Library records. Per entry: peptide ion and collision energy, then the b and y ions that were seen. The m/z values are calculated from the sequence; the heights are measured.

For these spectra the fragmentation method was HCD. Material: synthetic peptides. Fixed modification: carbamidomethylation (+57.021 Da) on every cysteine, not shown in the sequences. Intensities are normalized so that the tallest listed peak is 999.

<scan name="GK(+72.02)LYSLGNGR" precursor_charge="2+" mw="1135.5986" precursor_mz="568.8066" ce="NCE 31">
<mz_array>175.12 232.14 258.14 311.17 346.18 371.23 403.20 516.29 534.29 603.32 621.32 734.41 766.38 791.43 879.47 905.47</mz_array>
<intensity_array>133 24 999 1 51 320 203 130 11 447 18 7 801 26 649 13</intensity_array>
<annotation>"y1" "y2" "b2" "b5++" "y3" "b3" "y4" "y5" "b4" "y6" "b5" "b6" "y7" "b7" "y8" "b8"</annotation>
</scan>

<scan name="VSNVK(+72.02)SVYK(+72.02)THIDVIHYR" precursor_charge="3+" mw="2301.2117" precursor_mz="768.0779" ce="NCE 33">
<mz_array>175.12 187.11 301.15 338.18 344.20 400.22 475.24 526.79 577.31 588.33 600.34 677.37 687.39 750.91 758.90 802.42 808.42 808.43 851.95 915.50 952.01 1001.54 1052.56 1058.56 1102.08 1153.61 1353.73 1516.79 1615.83 1615.86 1702.89</mz_array>
<intensity_array>343 237 674 251 42 248 434 144 189 260 85 213 410 79 595 629 313 313 977 497 999 180 681 41 54 877 334 298 67 67 120</intensity_array>
<annotation>"y1" "b2" "b3" "y2" "y5++" "b4" "y3" "y8++" "y9++" "y4" "b5" "y10++" "y5" "b12++" "y11++" "y6" "b13++" "y12++" "y13++" "y7" "y14++" "y15++" "y8" "y16++" "y17++" "y9" "y10" "y11" "b13" "y12" "y13"</annotation>
</scan>

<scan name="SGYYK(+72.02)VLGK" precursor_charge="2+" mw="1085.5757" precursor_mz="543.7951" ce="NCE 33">
<mz_array>145.06 147.11 204.13 308.12 317.22 390.24 416.29 471.19 471.77 616.40 671.30 770.37 779.47 942.53 999.55</mz_array>
<intensity_array>139 101 518 250 475 111 361 32 68 674 53 26 999 178 103</intensity_array>
<annotation>"b2" "y1" "y2" "b3" "y3" "y6++" "y4" "b4" "y7++" "y5" "b5" "b6" "y6" "y7" "y8"</annotation>
</scan>

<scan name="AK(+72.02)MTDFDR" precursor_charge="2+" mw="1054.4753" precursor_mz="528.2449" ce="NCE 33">
<mz_array>175.12 272.16 290.15 403.20 437.21 492.73 504.25 552.24 653.29 784.33 984.45</mz_array>
<intensity_array>190 317 19 27 207 37 4 83 391 999 23</intensity_array>
<annotation>"y1" "b2" "y2" "b3" "y3" "y7++" "b4" "y4" "y5" "y6" "y7"</annotation>
</scan>